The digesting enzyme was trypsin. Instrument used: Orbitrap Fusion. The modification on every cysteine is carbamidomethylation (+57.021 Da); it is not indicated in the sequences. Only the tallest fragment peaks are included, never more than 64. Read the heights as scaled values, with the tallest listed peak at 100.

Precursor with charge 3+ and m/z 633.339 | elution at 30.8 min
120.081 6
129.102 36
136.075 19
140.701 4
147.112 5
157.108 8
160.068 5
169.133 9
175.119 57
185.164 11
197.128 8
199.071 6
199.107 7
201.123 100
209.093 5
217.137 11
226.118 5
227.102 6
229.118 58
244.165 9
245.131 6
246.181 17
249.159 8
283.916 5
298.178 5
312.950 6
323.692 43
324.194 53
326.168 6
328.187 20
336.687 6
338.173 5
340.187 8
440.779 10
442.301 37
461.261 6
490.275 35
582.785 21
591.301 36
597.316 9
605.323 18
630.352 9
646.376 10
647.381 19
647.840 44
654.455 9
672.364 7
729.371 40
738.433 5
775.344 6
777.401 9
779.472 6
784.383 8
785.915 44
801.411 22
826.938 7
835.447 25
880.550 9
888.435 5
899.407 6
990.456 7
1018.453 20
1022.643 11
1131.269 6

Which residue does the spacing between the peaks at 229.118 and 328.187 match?
The spacing of 99.069 matches valine (V), whose residue mass is 99.068.

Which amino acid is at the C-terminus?
Arginine (R)

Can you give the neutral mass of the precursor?
Taking the proton mass 1.00728 off the m/z and then multiplying by 3 gives 1896.995 Da.

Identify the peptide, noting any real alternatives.
DLVLYLHKDEHGFRR, 0.99

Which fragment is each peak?
201.123	a2
229.118	b2
175.119	y1
647.840	y10(2+)
785.915	y12(2+)
729.371	y11(2+)
591.301	y9(2+)
835.447	y13(2+)
801.411	y6
582.785	y9-NH3(2+)
328.187	b3
136.075	imm(Y)
777.401	y12-NH3(2+)
157.108	y1-H2O
672.364	y5
826.938	y13-NH3(2+)
336.687	y5(2+)
120.081	imm(F)
899.407	y7-NH3
461.261	y3-NH3